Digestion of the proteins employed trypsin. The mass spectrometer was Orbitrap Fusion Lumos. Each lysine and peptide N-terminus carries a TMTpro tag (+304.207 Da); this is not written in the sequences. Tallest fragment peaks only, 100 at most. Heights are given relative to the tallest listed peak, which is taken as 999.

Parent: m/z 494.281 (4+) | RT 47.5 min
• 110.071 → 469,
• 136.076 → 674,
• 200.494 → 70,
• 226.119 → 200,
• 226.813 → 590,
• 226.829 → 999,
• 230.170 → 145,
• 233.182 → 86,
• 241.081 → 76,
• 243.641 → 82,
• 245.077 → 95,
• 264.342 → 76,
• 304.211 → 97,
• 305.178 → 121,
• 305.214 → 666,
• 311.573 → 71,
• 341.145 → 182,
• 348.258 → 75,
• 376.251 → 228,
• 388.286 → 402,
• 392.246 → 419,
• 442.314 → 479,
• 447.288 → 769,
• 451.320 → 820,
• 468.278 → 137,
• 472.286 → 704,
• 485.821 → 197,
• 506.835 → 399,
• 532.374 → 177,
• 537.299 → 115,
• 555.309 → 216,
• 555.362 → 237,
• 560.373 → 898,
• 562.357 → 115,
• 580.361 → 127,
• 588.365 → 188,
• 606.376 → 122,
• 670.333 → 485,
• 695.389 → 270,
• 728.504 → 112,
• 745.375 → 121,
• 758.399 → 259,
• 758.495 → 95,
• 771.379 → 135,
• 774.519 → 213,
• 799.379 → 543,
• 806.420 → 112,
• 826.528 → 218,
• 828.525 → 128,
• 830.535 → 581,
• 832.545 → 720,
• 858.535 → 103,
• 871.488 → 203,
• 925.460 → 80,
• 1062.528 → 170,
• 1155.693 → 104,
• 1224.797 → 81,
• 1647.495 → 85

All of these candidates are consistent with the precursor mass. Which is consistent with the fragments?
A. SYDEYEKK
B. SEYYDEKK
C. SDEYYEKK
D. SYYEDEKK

A; SYDEYEKK. Series b and y, matched ions: 8 for A, 4 for B, 6 for C and 5 for D.

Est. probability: 99%
Fragment assignments:
451.32 y1
442.31 y2²⁺
506.84 y3²⁺
588.37 y4²⁺
392.25 b1
555.31 b2
670.33 b3
799.38 b4
537.30 b2-H2O
771.38 a4
136.08 immonium Y
305.21 intact tag